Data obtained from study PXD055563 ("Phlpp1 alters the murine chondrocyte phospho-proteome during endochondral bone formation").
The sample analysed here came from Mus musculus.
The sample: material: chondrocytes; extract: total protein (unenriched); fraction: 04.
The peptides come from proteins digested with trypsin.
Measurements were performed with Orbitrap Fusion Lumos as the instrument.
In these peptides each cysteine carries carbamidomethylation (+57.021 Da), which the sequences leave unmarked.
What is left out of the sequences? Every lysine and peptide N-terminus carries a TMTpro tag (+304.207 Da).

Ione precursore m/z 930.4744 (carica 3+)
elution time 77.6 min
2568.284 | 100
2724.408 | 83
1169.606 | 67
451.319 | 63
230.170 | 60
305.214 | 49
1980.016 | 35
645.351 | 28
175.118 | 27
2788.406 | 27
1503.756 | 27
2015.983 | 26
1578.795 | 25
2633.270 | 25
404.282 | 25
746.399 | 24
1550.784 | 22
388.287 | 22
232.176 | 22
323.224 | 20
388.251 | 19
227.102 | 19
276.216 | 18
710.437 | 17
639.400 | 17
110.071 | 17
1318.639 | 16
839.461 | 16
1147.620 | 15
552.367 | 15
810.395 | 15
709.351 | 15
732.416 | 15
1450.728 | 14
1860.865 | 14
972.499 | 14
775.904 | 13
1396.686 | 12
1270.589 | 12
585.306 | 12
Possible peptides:
  M(ox)AGETPELTLEQPPQDASTK, carrying a sodium ion in place of a proton (+21.982 Da) at an undetermined site (prob. 0.40)
Assignments:
y8: 1169.61
y1: 451.32
whole tag: 305.21
y15: 1980.02
b4-64: 645.35
b16-64: 2015.98
b5-64: 746.40
y4: 710.44
y3: 639.40
y2: 552.37
b5: 810.40
b4: 709.35
b7-64: 972.50
y8^2: 585.31